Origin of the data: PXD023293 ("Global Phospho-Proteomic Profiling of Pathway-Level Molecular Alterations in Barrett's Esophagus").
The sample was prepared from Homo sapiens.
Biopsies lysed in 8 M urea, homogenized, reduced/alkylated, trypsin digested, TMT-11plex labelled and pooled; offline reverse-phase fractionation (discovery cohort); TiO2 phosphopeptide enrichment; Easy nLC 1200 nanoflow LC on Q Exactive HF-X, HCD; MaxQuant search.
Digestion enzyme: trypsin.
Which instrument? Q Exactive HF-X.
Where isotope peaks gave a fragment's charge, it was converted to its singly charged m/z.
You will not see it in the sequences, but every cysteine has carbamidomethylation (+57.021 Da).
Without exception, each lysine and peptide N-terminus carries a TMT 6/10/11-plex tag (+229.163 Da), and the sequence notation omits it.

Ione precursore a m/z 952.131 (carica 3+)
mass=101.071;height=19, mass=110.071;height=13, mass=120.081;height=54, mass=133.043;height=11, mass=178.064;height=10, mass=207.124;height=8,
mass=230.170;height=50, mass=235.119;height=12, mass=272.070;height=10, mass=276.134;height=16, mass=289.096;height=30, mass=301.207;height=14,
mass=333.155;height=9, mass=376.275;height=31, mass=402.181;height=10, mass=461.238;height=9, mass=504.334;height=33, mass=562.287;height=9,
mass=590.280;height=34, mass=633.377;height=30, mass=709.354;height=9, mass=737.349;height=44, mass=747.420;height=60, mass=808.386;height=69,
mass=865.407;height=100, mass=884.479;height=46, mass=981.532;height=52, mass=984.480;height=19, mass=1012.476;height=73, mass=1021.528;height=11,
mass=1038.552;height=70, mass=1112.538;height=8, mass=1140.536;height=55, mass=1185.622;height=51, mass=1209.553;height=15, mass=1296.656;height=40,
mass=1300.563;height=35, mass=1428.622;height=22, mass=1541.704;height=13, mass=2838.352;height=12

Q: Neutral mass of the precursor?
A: The expression (m/z − 1.00728) × 3 evaluates to 2853.371 Da.

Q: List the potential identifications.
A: ACEFAGFQCQIQFGPHNEQK
Estimated confidence: 99%

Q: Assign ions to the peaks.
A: {"imm(Q)": 101.071, "imm(H)": 110.071, "imm(F)": 120.081, "imm(C(cam))": 133.043, "internal PH-CO": 207.124, "cleaved tag": 230.170, "internal PH": 235.119, "internal FQ": 276.134, "internal QC": 289.096, "b1": 301.207, "internal GFQ": 333.155, "y1": 376.275, "internal CQI": 402.181, "b2": 461.238, "y2": 504.334, "a3": 562.287, "b3": 590.280, "y3": 633.377, "a4": 709.354, "b4": 737.349, "y4": 747.420, "b5": 808.386, "b6": 865.407, "y5": 884.479, "y6": 981.532, "a7": 984.480, "b7": 1012.476, "y7-NH3": 1021.528, "y7": 1038.552, "a8": 1112.538, "b8": 1140.536, "y8": 1185.622, "y9-NH3": 1296.656, "b9": 1300.563, "b10": 1428.622, "b11": 1541.704}